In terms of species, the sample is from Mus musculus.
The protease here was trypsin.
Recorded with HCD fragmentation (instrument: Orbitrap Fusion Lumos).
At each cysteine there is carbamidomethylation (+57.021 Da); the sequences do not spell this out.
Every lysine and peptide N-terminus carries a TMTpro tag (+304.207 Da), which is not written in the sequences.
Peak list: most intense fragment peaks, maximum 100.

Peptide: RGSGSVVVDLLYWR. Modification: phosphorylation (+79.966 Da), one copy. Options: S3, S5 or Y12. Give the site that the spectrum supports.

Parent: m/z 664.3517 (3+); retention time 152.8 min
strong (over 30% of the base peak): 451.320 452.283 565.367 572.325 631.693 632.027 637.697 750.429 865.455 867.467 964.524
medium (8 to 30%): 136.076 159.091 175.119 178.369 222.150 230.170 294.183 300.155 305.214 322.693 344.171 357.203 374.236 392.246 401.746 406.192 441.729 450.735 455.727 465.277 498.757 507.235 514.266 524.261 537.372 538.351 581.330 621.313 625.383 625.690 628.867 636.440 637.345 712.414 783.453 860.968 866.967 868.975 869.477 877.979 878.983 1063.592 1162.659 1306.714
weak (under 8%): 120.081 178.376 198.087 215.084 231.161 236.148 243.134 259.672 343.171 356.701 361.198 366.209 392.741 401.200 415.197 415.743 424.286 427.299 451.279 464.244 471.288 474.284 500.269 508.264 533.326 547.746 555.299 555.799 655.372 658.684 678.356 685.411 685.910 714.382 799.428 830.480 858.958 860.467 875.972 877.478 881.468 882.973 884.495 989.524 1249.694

The site of modification is S3; the peptide is RGS[Phospho]GSVVVDLLYWR. A fit to b3++ at 343.171, y10 at 1249.694 and y11 at 1306.714 is obtained with S3 and not with S5. The evidence from y5 at 750.429, y6 at 865.455 and y7 at 964.524 fits S3 and not Y12.

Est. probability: 99%
Assignments: 136.076 -> Y immonium | 159.091 -> W immonium | 175.119 -> y1 | 231.161 -> b1++ | 259.672 -> b2++ | 294.183 -> b3-H3PO4++ | 305.214 -> whole tag | 322.693 -> b4-H3PO4++ | 343.171 -> b3++ | 344.171 -> y2-NH3 | 361.198 -> y2 | 366.209 -> b5-H3PO4++ | 406.192 -> b5-H2O++ | 415.197 -> b5++ | 415.743 -> b6-H3PO4++ | 455.727 -> b6-H2O++ | 465.277 -> b7-H3PO4++ | 507.235 -> y3-NH3 | 514.266 -> b7++ | 524.261 -> y3 | 572.325 -> b9-H3PO4++ | 621.313 -> b9++ | 628.867 -> b10-H3PO4++ | 631.693 -> precursor-H3PO4+++ | 632.027 -> precursor-H3PO4+++ iso1 | 637.345 -> y4 | 685.411 -> b11-H3PO4++ | 685.910 -> b11-H3PO4++ iso1 | 750.429 -> y5 | 830.480 -> b6-H3PO4 | 865.455 -> y6 | 964.524 -> y7 | 1063.592 -> y8 | 1162.659 -> y9 | 1249.694 -> y10 | 1306.714 -> y11